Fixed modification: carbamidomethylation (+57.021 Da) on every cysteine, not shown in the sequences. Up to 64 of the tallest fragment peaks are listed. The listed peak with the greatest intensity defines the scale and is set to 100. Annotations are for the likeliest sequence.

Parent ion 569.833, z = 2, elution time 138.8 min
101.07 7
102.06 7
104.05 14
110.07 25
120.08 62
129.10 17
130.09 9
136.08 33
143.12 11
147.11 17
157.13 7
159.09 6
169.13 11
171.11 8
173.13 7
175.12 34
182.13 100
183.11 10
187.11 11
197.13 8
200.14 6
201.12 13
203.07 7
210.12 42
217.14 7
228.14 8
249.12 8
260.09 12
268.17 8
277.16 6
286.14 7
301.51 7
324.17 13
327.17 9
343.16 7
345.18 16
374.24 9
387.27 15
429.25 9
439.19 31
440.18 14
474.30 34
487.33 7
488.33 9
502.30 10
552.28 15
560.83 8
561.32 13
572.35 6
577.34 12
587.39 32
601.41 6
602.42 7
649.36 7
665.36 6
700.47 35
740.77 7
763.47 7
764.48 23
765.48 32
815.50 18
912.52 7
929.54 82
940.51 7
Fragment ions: nothing assigned
ID: no peptide assigned

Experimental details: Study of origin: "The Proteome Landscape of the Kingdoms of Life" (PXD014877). Conditions of this sample: organism: Gallus gallus; fraction: high-pH fraction 7. The proteins had been digested by trypsin. Mass spectrometer Q Exactive, fragmentation HCD.